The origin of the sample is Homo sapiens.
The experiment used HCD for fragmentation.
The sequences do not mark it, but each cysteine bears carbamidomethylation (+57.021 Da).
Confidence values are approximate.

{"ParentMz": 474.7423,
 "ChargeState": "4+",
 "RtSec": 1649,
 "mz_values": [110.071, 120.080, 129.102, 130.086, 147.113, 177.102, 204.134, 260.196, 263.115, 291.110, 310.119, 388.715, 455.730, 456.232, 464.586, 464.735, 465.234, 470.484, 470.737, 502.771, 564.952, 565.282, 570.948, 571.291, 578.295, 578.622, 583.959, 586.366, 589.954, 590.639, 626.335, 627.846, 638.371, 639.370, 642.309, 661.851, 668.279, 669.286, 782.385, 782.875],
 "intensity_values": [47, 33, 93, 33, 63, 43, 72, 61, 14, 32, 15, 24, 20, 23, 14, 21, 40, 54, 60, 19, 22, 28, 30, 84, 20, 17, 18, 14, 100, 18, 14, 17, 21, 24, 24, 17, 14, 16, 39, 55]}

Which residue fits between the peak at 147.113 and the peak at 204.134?
gap=57.021; residue=glycine (G); residue mass=57.021

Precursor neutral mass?
With 1.00728 as the proton mass, (m/z − 1.00728) × 4 = 1894.940 Da.

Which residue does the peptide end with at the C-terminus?
That is lysine (K).

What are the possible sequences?
1) KGFGDHIHWRTLEDGK	confident

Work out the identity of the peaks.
{"110.071": "imm H", "120.080": "imm F", "129.102": "y1-H2O", "130.086": "y1-NH3", "147.113": "y1", "204.134": "y2", "464.586": "y11+++", "470.484": "prec-NH3++++", "470.737": "prec-NH3++++ 13C", "502.771": "y8++", "564.952": "b14+++", "565.282": "b14+++ 13C", "570.948": "y14+++", "571.291": "y9++", "583.959": "b15+++", "589.954": "y15+++", "642.309": "b6", "782.385": "y13++"}

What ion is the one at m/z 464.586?
The signal at m/z 464.586 is annotated y11+++: the last 11 residues (HIHWRTLEDGK), charge 3+.

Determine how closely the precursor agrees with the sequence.
m/z (calc) = 474.7432; error = -2.0 ppm.

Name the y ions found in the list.
y1, y2, y8, y9, y11, y13, y14 and y15.